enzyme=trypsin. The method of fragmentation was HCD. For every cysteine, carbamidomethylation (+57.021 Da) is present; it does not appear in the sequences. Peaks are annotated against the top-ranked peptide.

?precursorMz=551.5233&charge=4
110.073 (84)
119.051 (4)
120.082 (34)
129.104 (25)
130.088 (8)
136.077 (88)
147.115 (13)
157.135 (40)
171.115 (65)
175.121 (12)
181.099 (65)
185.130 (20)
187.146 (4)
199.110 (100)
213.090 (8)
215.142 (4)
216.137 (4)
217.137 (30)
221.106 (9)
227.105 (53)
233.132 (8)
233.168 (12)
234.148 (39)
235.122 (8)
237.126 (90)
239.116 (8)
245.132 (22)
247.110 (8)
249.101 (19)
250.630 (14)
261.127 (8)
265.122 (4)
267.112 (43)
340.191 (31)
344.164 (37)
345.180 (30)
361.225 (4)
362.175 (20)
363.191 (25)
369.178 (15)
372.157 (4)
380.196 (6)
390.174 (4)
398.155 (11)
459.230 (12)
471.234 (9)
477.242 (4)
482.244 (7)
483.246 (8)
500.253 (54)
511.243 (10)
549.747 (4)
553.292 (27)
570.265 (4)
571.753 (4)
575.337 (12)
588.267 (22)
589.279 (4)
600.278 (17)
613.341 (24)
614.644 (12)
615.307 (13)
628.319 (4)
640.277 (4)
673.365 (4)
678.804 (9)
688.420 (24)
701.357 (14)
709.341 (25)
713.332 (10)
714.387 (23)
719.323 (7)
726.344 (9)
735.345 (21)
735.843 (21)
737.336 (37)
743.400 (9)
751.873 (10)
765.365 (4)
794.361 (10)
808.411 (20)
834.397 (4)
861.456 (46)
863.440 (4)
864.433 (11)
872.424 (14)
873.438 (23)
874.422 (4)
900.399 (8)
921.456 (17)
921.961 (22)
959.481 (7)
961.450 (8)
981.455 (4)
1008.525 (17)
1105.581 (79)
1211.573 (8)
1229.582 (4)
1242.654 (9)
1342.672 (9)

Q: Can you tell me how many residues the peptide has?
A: 18 residues.

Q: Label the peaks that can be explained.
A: immonium H at 110.073 | immonium F at 120.082 | y1-H2O at 129.104 | y1-NH3 at 130.088 | immonium Y at 136.077 | y1 at 147.115 | a2 at 171.115 | b2-H2O at 181.099 | internal TL-CO at 187.146 | b2 at 199.110 | internal TL at 215.142 | y2-H2O at 216.137 | internal PF-CO at 217.137 | internal PE at 227.105 | internal YP-CO at 233.132 | y2 at 234.148 | internal HP at 235.122 | internal TY-CO at 237.126 | internal Q(deam)H-CO at 239.116 | internal PF at 245.132 | internal TY-H2O at 247.110 | y4^2+ at 250.630 | internal YP at 261.127 | internal TY at 265.122 | internal Q(deam)H at 267.112 | internal PEL at 340.191 | b3-H2O at 344.164 | y3-H2O at 345.180 | b3 at 362.175 | y3 at 363.191 | internal YPE-H2O at 372.157 | internal LHE at 380.196 | internal YPE at 390.174 | internal MQ(deam)H at 398.155 | b4 at 459.230 | internal PELM at 471.234 | y4-H2O at 482.244 | y4 at 500.253 | internal LMQ(deam)H at 511.243 | y9^2+ at 553.292 | b5-H2O at 570.265 | b5 at 588.267 | b10-H2O^2+ at 589.279 | internal PELMQ(deam) at 600.278 | y5 at 613.341 | y15^3+ at 614.644 | a6 at 673.365 | b6 at 701.357 | y6 at 714.387 | internal PELMQ(deam)H at 737.336 | internal PFFTLH at 743.400 | y12^2+ at 751.873 | y13^2+ at 808.411 | y7 at 861.456 | y15^2+ at 921.456 | y15^2+ isotope at 921.961 | b8 at 961.450 | y8 at 1008.525 | y9 at 1105.581 | y10 at 1242.654

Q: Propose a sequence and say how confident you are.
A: PTYPELMQ(deam)HPFFTLHESK
Estimated confidence: 99%

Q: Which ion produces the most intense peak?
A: mz=199.110; ion=b2; description=the first 2 residues (PT), charge 1+

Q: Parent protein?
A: Dual specificity mitogen-activated protein kinase kinase 6 (MAP2K6, P52564), residues 303 to 320.

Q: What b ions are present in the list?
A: b2, b3, b4, b5, b6 and b8.

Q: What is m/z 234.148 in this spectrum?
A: The ion observed at m/z 234.148 is y2. It represents the last 2 residues (SK), charge 1+.